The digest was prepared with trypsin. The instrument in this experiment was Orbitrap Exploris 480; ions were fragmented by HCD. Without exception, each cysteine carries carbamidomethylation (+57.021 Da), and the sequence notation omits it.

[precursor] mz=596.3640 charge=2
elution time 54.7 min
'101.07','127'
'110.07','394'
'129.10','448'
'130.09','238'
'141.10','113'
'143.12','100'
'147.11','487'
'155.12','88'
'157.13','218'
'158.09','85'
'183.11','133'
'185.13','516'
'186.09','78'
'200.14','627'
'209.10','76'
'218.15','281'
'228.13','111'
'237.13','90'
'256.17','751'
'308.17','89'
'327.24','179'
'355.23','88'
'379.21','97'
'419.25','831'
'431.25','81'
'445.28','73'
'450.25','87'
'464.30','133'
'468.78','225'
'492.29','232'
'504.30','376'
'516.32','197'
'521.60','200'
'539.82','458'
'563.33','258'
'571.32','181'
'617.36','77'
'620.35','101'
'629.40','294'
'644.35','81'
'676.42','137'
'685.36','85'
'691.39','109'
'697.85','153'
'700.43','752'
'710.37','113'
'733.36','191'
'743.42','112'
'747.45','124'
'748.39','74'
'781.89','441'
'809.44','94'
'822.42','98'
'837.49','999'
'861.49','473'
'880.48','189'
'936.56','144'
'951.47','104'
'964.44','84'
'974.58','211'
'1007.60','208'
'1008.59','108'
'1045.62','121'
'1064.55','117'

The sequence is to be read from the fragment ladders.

The precursor sits at m/z 596.3640 with charge 2+, so the neutral mass is 1190.713 Da.

Reading from the C-terminal end, the y series starts at water plus a proton (19.018):
y1 147.11: +128.09 = K
y2 218.15: +71.04 = A
y4 445.28: +227.13 = possibly A + R, or L/I + N, or Q + V (order not shown)
y5 516.32: +71.04 = A
y6 629.40: +113.08 = L/I
y7 700.43: +71.03 = A
y8 837.49: +137.06 = H
y9 936.56: +99.07 = V
y10 1007.60: +71.04 = A
How far from the last y ion to MH+? 184.12 = possibly A + L/I (order not shown)

Starting from a proton (1.007), the b series reads from the N-terminus:
b2 185.13: +184.12 = possibly A + L/I (order not shown)
b3 256.17: +71.04 = A
b4 355.23: +99.06 = V
b5 492.29: +137.06 = H
b6 563.33: +71.04 = A
b7 676.42: +113.09 = L/I
b8 747.45: +71.03 = A
b9 861.49: +114.04 = N
b10 974.58: +113.09 = L/I
b11 1045.62: +71.04 = A
The last b ion falls 128.09 short of MH+ minus water, which corresponds to K

From these steps alone: [184.12]AVHALANLAK. Mass does not tell L from I, so L stands for either.

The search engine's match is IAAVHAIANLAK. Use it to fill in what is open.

The gap of 184.12 is IA, calculated 184.121.
Total: 1190.714 Da calculated, 1190.713 Da from the precursor.

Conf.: 0.99
Assignments: 110.07 -> Imm-H | 129.10 -> y1-H2O | 130.09 -> y1-NH3 | 147.11 -> y1 | 157.13 -> a2 | 158.09 -> internal AN-CO | 185.13 -> b2 | 186.09 -> internal AN | 200.14 -> y2-H2O | 209.10 -> internal HA | 218.15 -> y2 | 237.13 -> internal VH | 256.17 -> b3 | 308.17 -> internal AVH | 327.24 -> a4 | 355.23 -> b4 | 379.21 -> internal AAVH | 419.25 -> y8++ | 431.25 -> b9++ | 445.28 -> y4 | 464.30 -> a5 | 468.78 -> y9++ | 492.29 -> b5 | 504.30 -> y10++ | 516.32 -> y5 | 539.82 -> y11++ | 563.33 -> b6 | 629.40 -> y6 | 676.42 -> b7 | 700.43 -> y7 | 747.45 -> b8 | 837.49 -> y8 | 861.49 -> b9 | 936.56 -> y9 | 974.58 -> b10 | 1007.60 -> y10 | 1045.62 -> b11
Likely interfering peptide: NLPAGCILEHNPAAGQK, 3+, precursor 597.31. Ions: 228.13 -> b2 | 571.32 -> y6 | 685.36 -> y7 | 822.42 -> y8 | 951.47 -> y9 | 1064.55 -> y10